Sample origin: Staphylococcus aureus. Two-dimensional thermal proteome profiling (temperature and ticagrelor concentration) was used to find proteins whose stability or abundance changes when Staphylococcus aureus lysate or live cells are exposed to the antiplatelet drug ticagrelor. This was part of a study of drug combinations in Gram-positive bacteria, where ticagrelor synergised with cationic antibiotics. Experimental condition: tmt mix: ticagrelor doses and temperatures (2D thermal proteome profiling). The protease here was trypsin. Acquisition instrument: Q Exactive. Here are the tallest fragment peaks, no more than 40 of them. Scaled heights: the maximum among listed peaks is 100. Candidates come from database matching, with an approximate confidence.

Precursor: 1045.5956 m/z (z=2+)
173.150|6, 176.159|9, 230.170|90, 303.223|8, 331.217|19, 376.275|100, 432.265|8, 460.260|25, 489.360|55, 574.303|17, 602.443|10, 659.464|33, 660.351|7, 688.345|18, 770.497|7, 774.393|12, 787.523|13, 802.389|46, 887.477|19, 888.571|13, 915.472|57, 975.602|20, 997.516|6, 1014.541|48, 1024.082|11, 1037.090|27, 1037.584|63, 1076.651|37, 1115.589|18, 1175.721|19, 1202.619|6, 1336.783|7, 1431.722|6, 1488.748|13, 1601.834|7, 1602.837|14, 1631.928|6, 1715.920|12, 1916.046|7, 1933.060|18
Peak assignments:
376.275 → y1 +K[TMT6plex]
489.360 → y2 +I
602.443 → y3 +I
659.464 → y4 +G
787.523 → y5 +Q
888.571 → y6 +T
975.602 → y7 +S
1076.651 → y8 +T
1175.721 → y9 +V
331.217 → b1 +[TMT6plex]-T
460.260 → b2 +E
574.303 → b3 +N
688.345 → b4 +N
802.389 → b5 +N
915.472 → b6 +L
1014.541 → b7 +V
1115.589 → b8 +T
1202.619 → b9 +S
1431.722 → b11 +TQ
1488.748 → b12 +G
1601.834 → b13 +I
770.497 → y5-NH3
997.516 → b7-NH3
303.223 → a1
432.265 → a2
660.351 → a4
774.393 → a5
887.477 → a6
1037.090 → p-NH3++
230.170 → cleaved tag
1037.584 → p-NH3++ isotope
Assignment: [TMT6plex]-TENNNLVTSTQGIIK[TMT6plex]
Confidence: very strong
Modifications: a TMT 6/10/11-plex tag on the N-terminus and a TMT 6/10/11-plex tag on K15
Calculated monoisotopic mass: 2089.1785 Da
Precursor mass error: -0.9 ppm
Bonds covered: 14 of 14
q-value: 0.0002
Residues the ladder does not order: none